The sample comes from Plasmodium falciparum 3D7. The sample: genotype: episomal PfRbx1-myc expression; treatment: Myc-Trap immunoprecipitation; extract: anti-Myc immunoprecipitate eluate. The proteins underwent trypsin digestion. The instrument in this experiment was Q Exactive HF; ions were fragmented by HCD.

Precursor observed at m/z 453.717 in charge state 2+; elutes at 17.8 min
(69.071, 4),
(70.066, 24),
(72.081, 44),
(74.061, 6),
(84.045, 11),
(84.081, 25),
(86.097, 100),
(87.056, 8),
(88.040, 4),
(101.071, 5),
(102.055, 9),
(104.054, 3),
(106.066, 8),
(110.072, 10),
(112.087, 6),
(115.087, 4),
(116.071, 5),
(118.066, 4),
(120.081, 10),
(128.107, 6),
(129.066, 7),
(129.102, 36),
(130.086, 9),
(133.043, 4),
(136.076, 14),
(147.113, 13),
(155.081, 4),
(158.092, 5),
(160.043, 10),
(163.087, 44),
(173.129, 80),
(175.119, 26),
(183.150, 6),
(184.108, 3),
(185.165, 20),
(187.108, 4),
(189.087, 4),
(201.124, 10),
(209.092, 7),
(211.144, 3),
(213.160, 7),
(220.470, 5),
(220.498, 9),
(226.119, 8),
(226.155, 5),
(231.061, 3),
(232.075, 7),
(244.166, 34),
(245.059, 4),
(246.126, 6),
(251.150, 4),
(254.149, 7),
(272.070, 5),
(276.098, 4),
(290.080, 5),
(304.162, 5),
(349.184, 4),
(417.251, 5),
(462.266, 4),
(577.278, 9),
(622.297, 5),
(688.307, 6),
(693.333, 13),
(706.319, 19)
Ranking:
1. SIEC(cam)LER, strong
Modified residues: carbamidomethylation on C4
Molecular formula: C36H63N11O14S
Explained intensity: 37%
Backbone bonds with an ion: 5 of 6
Organism: Plasmodium falciparum
Observed mass: 905.419 Da
Peak annotations: imm E-H2O (84.05), imm L/I (86.10), imm E (102.06), imm R-NH3 (112.09), imm C(cam) (133.04), y1-NH3+ (158.09), a2+ (173.13), y1+ (175.12), b2+ (201.12), y2+ (304.16), y3+ (417.25), y4+ (577.28), y5-H2O+ (688.31), y5+ (706.32)